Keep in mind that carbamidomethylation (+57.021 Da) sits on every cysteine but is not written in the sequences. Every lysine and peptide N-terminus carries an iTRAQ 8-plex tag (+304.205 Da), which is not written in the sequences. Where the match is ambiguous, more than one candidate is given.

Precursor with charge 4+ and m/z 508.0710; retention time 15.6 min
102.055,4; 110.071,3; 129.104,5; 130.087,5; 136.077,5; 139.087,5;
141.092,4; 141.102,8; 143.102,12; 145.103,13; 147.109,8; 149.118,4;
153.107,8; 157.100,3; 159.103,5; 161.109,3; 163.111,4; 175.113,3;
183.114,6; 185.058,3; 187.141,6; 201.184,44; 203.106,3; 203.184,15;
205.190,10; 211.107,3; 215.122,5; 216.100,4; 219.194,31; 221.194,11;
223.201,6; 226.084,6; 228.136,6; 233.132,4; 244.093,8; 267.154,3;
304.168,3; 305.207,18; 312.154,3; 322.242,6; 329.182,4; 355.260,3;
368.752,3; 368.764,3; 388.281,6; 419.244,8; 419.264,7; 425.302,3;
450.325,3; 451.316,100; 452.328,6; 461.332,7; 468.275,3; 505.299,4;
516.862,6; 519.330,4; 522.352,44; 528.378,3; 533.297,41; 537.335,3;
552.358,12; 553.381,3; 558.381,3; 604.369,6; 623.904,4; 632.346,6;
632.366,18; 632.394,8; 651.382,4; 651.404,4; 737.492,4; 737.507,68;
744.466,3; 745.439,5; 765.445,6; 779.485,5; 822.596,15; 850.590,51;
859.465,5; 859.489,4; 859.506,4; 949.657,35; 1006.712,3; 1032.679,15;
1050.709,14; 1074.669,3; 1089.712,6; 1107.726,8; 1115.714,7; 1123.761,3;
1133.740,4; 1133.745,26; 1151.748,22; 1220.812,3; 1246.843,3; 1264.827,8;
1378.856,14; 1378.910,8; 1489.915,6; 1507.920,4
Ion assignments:
ion	m/z
y1	451.316
y2	522.352
y3	651.404
y4	765.445
b1	737.507
b2	850.590
b3	949.657
b4	1050.709
b5	1151.748
b6	1264.827
b8	1507.920
b4-H2O	1032.679
b5-H2O	1133.745
b6-H2O	1246.843
b8-H2O	1489.915
a2	822.596
a5	1123.761
internal NE	244.093
internal TLN	329.182
Imm-E	102.055
Peptide: KIVTTLNEAK
Match confidence: near certain
Modifications: only the fixed ones | Formula: C70[13C]21H161N22[15N]3O25 | Monoisotopic mass: 2028.2711 Da | Precursor error: -8.0 ppm | Share of listed intensity explained: 44% | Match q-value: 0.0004 | Measured neutral mass: 2028.255 Da | Residues the ladder does not order: none

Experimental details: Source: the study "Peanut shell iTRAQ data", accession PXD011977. This one is from Arachis hypogaea. Recorded for this sample: run type: fraction series; material: shell; extract: high-pH reversed-phase peptide fraction; itraq channels: mixed treatment conditions. Enzymatic digestion was performed using trypsin. Instrument for these spectra: TripleTOF 5600.